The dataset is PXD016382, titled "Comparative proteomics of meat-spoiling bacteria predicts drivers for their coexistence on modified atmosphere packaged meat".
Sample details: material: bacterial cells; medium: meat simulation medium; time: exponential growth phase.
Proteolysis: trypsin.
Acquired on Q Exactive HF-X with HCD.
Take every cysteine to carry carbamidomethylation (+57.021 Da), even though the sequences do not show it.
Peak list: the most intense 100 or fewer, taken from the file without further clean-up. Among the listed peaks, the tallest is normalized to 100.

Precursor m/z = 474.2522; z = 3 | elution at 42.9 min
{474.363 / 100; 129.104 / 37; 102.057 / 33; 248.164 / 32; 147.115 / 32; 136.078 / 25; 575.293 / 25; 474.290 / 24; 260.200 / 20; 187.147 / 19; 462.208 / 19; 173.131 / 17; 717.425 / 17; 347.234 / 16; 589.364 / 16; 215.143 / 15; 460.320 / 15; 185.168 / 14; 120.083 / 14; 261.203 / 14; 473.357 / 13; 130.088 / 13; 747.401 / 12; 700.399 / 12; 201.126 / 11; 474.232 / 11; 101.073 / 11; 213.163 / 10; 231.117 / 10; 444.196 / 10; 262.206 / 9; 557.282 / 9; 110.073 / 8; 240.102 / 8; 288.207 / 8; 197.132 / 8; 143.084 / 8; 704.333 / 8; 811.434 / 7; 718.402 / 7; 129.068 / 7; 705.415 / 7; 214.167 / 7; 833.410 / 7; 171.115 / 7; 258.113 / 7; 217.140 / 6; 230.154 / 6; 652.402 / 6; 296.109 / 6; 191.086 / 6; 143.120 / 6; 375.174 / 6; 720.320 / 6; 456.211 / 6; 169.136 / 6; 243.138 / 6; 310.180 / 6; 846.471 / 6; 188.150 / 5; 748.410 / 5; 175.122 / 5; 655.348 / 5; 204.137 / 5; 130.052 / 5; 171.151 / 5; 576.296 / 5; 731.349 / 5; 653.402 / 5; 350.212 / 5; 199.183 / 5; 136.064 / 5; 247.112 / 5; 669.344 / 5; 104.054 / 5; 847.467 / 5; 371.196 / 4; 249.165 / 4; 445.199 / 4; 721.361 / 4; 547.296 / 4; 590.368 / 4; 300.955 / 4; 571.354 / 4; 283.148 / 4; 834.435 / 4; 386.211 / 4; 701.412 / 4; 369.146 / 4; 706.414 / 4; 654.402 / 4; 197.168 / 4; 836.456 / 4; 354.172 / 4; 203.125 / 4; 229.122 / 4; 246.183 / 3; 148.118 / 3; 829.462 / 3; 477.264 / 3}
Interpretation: KMDSLEQELVTK - highly likely
Error: +4.8 ppm
Share of listed intensity explained: 37%
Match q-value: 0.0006
Organism: Carnobacterium divergens
Observed mass: 1419.735 Da
Order taken from the database: K1-D3
Peak identities: y1 (147.12), y2 (248.16), y3 (347.23), y4 (460.32), y5 (589.36), y6 (717.43), y7 (846.47), b3 (375.17), b4 (462.21), b5 (575.29), b6 (704.33), y1-H2O (129.10), y1-NH3 (130.09), y2-H2O (230.15), y5-H2O (571.35), y6-NH3 (700.40), y6-H2O++ (350.21), b4-H2O (444.20), b5-H2O (557.28), a5 (547.30), int LEQ (371.20), int DSLE (445.20), imm(Q) (101.07), imm(E) (102.06), imm(M) (104.05), y1 isotope (148.12), y2 isotope (249.17), b5 isotope (576.30), y5 isotope (590.37), y7 isotope (847.47)